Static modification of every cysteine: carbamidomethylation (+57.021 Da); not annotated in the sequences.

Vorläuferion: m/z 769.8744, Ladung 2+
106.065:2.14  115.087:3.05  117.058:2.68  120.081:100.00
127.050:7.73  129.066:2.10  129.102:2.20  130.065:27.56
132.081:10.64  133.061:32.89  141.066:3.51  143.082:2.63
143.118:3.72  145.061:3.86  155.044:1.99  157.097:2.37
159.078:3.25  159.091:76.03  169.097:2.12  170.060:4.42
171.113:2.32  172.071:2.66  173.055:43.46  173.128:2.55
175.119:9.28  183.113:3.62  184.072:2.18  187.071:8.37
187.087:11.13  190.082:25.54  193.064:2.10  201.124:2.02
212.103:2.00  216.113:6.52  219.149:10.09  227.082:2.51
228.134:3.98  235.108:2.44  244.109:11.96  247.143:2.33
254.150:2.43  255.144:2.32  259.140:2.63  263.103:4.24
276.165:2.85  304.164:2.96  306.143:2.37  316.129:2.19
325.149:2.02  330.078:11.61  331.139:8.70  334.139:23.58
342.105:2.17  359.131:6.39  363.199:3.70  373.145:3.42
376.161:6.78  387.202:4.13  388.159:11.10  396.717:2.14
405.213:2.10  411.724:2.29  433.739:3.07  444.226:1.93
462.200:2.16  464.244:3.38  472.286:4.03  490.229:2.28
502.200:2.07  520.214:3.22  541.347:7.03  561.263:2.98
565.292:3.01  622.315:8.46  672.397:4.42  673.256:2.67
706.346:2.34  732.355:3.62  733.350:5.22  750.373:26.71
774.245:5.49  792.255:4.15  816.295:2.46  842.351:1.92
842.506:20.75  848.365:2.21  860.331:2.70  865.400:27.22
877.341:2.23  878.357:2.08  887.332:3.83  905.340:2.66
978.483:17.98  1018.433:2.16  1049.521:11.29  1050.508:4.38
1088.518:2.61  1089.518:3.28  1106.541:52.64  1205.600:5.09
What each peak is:
- 120.081: F immonium
- 129.066: int GA
- 129.102: int VG-CO
- 157.097: int VG
- 159.078: a2
- 175.119: y1
- 187.071: b2
- 219.149: int FV-CO
- 228.134: int VGA
- 235.108: int DF-CO
- 247.143: int FV
- 259.140: y2-NH3
- 263.103: int DF
- 276.165: y2
- 304.164: int FVG
- 306.143: a3
- 316.129: b3-H2O
- 334.139: b3
- 363.199: y3
- 464.244: y4
- 490.229: b5
- 561.263: b6
- 565.292: y5
- 622.315: y6
- 733.350: y7-NH3
- 750.373: y7
- 848.365: y8-NH3
- 865.400: y8
- 978.483: y9
- 1049.521: y10
- 1089.518: y11-NH3
- 1106.541: y11
- 1205.600: y12
Proposed sequence: ADFVGAIDQGTTSTR (99%)
Modified residues: none; Formula: C64H103N19O25; Monoisotopic mass: 1537.7372 Da; Mass error: -2.0 ppm; Intensity explained: 44%; Bond coverage: 13 of 14; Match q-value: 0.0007; Protein: Glycerol kinase (glpK, I7FVN6); Protein positions: 2-16; Organism: Mycolicibacterium smegmatis; Measured neutral mass: 1537.734 Da

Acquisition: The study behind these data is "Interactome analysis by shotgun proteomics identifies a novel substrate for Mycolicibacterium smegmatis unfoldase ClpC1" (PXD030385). The sample analysed here came from Mycolicibacterium smegmatis MC2 155. Sample details: strain: MC2155; treatment: anti-FLAG co-immunoprecipitation. Proteolytic enzyme: trypsin. Instrument: Q Exactive.